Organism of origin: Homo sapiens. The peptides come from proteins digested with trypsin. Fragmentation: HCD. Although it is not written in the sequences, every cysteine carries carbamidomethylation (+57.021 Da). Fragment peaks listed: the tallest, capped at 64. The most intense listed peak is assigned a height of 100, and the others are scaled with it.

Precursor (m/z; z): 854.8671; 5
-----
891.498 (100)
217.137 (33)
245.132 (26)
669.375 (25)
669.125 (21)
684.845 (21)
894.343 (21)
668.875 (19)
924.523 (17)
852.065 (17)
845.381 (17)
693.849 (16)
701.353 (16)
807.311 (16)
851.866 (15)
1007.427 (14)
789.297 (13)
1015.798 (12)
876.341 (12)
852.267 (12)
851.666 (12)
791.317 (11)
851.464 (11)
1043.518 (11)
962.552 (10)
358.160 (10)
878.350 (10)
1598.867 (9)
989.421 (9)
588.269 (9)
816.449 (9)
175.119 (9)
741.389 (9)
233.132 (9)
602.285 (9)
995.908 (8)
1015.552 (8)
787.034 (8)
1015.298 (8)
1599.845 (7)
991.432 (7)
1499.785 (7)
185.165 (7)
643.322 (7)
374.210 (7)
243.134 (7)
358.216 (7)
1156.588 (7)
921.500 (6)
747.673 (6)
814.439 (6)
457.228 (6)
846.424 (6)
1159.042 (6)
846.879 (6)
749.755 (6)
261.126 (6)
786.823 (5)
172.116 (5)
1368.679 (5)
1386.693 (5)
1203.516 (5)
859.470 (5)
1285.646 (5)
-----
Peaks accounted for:
mz,ion
175.119,y1 +R
749.755,y21³⁺
816.449,y23³⁺ +AE
891.498,y25³⁺ +PK
924.523,y26³⁺ +V
995.908,y28³⁺ +TL
1043.518,b9
1156.588,b10 +L
1285.646,b11 +E
643.322,b11²⁺
1386.693,b12 +T
693.849,b12²⁺
1499.785,b13 +L
1598.867,b14 +V
1368.679,b12-H2O
684.845,b12-H2O²⁺
741.389,b13-H2O²⁺
185.165,a2
851.464,p-NH3⁵⁺
851.666,p-NH3⁵⁺ M+1
851.866,p-NH3⁵⁺ M+2
852.065,p-NH3⁵⁺ M+3
Ranking:
- VLEGLREDMLETLVPKAEGDRVMVVLGPQTGRVGHLLSR, probability 60%
- anything else, probability 40%